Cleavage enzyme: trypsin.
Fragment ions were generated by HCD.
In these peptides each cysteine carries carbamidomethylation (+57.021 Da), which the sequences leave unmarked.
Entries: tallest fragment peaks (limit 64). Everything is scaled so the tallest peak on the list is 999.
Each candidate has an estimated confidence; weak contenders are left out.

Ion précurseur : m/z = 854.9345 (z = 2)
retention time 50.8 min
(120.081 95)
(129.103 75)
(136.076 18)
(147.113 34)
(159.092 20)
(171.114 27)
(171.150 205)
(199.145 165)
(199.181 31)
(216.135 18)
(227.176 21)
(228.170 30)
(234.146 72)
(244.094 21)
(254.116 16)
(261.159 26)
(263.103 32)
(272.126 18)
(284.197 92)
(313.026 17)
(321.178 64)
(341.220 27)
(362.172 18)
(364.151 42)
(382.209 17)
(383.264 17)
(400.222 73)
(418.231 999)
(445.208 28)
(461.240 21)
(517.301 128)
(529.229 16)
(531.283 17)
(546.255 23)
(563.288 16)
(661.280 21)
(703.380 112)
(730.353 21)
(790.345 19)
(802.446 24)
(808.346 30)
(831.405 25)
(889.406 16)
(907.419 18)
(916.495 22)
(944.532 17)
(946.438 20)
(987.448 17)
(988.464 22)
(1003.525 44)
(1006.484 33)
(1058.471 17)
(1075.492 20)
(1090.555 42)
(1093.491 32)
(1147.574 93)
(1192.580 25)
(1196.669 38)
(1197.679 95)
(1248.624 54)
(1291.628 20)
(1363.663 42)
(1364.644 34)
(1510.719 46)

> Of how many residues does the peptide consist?
Peptide length = 16 residues.

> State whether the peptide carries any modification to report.
No, there is none to report.

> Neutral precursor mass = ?
The expression (m/z − 1.00728) × 2 evaluates to 1707.854 Da.

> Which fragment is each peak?
y1 +K	147.113
y2 +S	234.146
y3 +S	321.178
y4 +P	418.231
y5 +V	517.301
y6 +W	703.380
y7 +V	802.446
y8 +N	916.495
y9 +S	1003.525
y10 +S	1090.555
y11 +G	1147.574
y12 +T	1248.624
y13 +D	1363.663
y14 +F	1510.719
b2 +VV	199.145
b4 +FD	461.240
b9	907.419
b10 +V	1006.484
b12 +WV	1291.628
y1-H2O	129.103
y2-H2O	216.135
y4-H2O	400.222
b9-H2O	889.406
a2	171.150
PSS-H2O internal	254.116
FD internal	263.103
PSS internal	272.126
VFD internal	362.172
FDT internal	364.151
imm. F	120.081
imm. W	159.092

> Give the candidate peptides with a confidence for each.
VVFDTGSSNVWVPSSK (secure)